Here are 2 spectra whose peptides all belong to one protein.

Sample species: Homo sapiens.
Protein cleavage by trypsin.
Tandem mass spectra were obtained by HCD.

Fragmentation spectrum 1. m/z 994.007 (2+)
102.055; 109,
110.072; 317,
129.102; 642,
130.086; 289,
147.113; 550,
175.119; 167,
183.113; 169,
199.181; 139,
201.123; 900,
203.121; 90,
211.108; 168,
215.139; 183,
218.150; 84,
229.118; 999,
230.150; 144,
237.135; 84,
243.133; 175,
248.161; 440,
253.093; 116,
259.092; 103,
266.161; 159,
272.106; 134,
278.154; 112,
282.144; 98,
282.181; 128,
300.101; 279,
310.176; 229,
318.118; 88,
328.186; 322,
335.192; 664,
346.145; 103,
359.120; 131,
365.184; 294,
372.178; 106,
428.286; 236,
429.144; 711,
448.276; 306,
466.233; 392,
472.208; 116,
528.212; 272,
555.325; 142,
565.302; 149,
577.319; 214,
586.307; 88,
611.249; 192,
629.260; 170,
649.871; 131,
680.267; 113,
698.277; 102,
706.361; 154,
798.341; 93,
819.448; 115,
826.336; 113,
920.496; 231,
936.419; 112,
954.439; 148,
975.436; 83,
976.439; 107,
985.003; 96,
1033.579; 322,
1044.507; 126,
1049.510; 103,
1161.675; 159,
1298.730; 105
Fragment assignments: {"147.113": "y1", "248.161": "y2", "335.192": "y3", "448.276": "y4", "577.319": "y5", "706.361": "y6", "819.448": "y7", "920.496": "y8", "1033.579": "y9", "1161.675": "y10", "1298.730": "y11", "649.871": "y11^2", "229.118": "b2", "328.186": "b3", "826.336": "b7", "954.439": "b8", "129.102": "y1-H2O", "130.086": "y1-NH3", "230.150": "y2-H2O", "211.108": "b2-H2O", "310.176": "b3-H2O", "936.419": "b8-H2O", "1049.510": "b9-H2O", "102.055": "a1", "201.123": "a2", "798.341": "a7", "985.003": "precursor-H2O^2", "215.139": "int LT", "243.133": "int LE", "253.093": "int DH", "259.092": "int EE", "266.161": "int HK", "346.145": "int VMD", "372.178": "int LEE", "110.072": "imm(H)"}
Sequence: EVVMDDHKLTLEELSTK (99%)

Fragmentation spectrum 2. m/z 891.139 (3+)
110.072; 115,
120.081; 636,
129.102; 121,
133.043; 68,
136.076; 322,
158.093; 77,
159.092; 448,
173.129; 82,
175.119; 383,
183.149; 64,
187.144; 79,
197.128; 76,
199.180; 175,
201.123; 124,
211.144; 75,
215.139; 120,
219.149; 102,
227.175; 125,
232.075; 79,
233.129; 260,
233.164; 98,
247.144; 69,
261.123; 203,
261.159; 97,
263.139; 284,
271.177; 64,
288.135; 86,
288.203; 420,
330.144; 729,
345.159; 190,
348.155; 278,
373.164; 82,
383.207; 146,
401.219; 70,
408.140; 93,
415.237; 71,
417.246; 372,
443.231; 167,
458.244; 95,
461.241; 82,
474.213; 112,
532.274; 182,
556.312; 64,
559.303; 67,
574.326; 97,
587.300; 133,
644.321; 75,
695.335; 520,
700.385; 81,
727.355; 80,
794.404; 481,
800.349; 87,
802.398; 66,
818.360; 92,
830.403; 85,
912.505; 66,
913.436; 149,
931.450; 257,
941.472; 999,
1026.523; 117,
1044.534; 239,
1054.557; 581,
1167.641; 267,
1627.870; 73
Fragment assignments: {"175.119": "y1", "288.203": "y2", "417.246": "y3", "532.274": "y4", "695.335": "y5", "794.404": "y6", "941.472": "y7", "1054.557": "y8", "1167.641": "y9", "1627.870": "y13", "215.139": "b2", "401.219": "b3", "587.300": "b4", "700.385": "b5", "931.450": "b7", "1044.534": "b8", "158.093": "y1-NH3", "271.177": "y2-NH3", "197.128": "b2-H2O", "383.207": "b3-H2O", "913.436": "b7-H2O", "1026.523": "b8-H2O", "187.144": "a2", "559.303": "a4", "173.129": "int SI-CO", "183.149": "int IP-CO", "199.180": "int IL-CO", "201.123": "int SI", "211.144": "int IP", "219.149": "int FV-CO", "227.175": "int IL", "232.075": "int C(+57.02)A", "233.129": "int PY-CO", "233.164": "int IF-CO", "247.144": "int FV", "261.123": "int PY", "261.159": "int IF", "263.139": "int VY", "288.135": "int TW", "330.144": "int PYS-H2O", "345.159": "int LC(+57.02)A", "348.155": "int PYS", "373.164": "int WW", "408.140": "int YDE", "458.244": "int LC(+57.02)AI", "461.241": "int IPYS", "474.213": "int TWW", "574.326": "int PYSIL", "120.081": "imm(F)", "133.043": "imm(C(cam))", "136.076": "imm(Y)", "159.092": "imm(W)"}
Sequence: ITWWLC(+57.02)AIPYSILIFVYDEIR (99%)

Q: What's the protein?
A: Sodium/potassium-transporting ATPase subunit alpha-4 (ATP1A4, Q13733).

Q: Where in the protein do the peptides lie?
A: EVVMDDHKLTLEELSTK (46-62), ITWWLCAIPYSILIFVYDEIR (991-1011).

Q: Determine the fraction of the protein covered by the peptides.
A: 38 of the 1029 residues, or 4%.